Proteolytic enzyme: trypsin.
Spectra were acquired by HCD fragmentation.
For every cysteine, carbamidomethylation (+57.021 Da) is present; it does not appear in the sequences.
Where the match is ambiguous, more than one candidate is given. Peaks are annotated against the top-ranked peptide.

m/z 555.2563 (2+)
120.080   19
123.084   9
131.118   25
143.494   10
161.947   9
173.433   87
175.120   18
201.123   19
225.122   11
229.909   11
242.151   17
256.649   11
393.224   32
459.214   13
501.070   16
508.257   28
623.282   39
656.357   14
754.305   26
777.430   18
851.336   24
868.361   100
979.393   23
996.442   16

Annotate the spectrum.
- y1, 175.120
- y3, 393.224
- y4, 508.257
- y5, 623.282
- y6, 754.305
- y7, 868.361
- b2, 242.151
- y7-NH3, 851.336
- y8-NH3, 979.393
- b2-NH3, 225.122
- immonium F, 120.080

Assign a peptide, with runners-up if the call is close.
LQNMDDAFR
Match confidence: almost certain, 99%
Competing matches: nothing close

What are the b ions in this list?
b2.

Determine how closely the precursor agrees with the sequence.
That is an error of +0.8 ppm, since the calculated m/z is 555.2558.

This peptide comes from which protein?
Leucine-rich repeat and coiled-coil domain-containing protein 1 (Lrrcc1, Q69ZB0), residues 947 to 955.

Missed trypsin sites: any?
There are none.